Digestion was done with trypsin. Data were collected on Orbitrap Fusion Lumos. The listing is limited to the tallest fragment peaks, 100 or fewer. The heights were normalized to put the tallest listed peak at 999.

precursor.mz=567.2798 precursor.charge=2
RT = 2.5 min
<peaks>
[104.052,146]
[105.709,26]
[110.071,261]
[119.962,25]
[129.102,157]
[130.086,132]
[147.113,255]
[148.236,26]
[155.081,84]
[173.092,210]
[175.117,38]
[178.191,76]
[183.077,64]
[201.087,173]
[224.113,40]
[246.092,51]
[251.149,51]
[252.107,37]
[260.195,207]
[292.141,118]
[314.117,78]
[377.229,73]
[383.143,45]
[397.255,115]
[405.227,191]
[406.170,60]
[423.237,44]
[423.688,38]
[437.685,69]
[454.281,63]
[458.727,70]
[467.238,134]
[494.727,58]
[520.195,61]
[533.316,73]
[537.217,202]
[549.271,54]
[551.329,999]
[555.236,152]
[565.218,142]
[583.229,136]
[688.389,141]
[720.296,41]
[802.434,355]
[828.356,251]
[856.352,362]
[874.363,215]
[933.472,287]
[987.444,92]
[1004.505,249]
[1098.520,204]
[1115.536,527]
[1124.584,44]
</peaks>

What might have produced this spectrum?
{"EAMNHPGHLK": "99%"}

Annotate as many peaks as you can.
104.052 -> imm M, 110.071 -> imm H, 129.102 -> y1-H2O, 130.086 -> y1-NH3, 147.113 -> y1, 155.081 -> int PG, 173.092 -> a2, 183.077 -> b2-H2O, 201.087 -> b2, 224.113 -> int NH-CO, 246.092 -> int MN, 251.149 -> int HL, 252.107 -> int NH, 260.195 -> y2, 292.141 -> int HPG, 314.117 -> b3-H2O, 397.255 -> y3, 405.227 -> int PGHL, 437.685 -> b8 2+, 454.281 -> y4, 458.727 -> y8-NH3 2+, 467.238 -> y8 2+, 551.329 -> y5, 555.236 -> a5, 565.218 -> b5-H2O, 583.229 -> b5, 688.389 -> y6, 802.434 -> y7, 856.352 -> b8-H2O, 874.363 -> b8, 933.472 -> y8, 987.444 -> b9, 1004.505 -> y9

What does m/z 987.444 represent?
At m/z 987.444 the ion is b9, which denotes the first 9 residues (EAMNHPGHL), charge 1+.

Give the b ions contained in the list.
b2, b5, b8 and b9.

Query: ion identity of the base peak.
What appears at m/z 551.329 is y5, namely the last 5 residues (PGHLK), charge 1+.